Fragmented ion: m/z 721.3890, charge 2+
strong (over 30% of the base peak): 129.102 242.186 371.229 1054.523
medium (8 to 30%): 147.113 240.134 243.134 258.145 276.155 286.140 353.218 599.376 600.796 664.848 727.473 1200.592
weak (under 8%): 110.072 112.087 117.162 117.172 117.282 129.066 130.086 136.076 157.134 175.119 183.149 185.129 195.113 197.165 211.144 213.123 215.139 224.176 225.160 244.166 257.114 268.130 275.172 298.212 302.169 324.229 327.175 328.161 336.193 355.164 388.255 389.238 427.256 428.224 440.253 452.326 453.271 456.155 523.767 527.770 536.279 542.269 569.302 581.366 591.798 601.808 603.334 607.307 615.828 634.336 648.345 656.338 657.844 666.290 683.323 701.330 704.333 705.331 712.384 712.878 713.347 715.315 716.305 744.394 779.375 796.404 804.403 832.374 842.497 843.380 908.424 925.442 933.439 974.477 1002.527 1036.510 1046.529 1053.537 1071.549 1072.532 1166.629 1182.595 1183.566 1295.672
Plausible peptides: not identified

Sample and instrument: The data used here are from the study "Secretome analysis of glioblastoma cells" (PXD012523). The analysed material came from Homo sapiens. Sample conditions: strain: LN308 glioblastoma cell line; material: conditioned medium (secretome); medium: serum-free DMEM; extract: ethanol-precipitated proteins, tryptic digest. The proteins underwent trypsin digestion. Tandem mass spectra were obtained on Q Exactive by means of HCD fragmentation.